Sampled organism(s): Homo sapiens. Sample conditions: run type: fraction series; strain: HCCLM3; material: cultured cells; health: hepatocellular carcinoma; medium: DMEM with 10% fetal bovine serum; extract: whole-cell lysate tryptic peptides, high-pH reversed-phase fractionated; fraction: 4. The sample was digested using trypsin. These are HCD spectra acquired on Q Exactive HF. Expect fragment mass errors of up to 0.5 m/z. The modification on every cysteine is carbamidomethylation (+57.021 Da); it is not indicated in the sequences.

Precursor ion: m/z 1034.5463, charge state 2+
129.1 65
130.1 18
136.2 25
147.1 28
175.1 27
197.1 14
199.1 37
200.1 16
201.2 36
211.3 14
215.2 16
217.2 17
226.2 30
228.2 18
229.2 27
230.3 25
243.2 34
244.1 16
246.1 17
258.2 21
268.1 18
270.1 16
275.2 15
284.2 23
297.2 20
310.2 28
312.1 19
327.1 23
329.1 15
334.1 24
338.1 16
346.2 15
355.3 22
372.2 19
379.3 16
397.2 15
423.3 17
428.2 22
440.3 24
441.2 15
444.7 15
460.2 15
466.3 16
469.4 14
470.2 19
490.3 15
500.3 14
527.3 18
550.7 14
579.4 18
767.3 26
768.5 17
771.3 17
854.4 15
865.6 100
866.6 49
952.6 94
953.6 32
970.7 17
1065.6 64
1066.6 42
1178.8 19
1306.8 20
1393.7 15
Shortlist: {"LEESESSQLISPPLAQAIR": 0.99}
Modifications: none | Taxon: Homo sapiens | Precursor neutral mass: 2067.078 Da | Specificity: one end was not made by the enzyme
Identified fragments:
y1 175.1
a2 215.2
b2 243.2
b3 372.2
y4-H2O 469.4
y7 768.5
y8 865.6
y8 isotope 866.6
y9 952.6
y9 isotope 953.6
y10 1065.6
y10 isotope 1066.6
y11 1178.8
y12 1306.8
y13 1393.7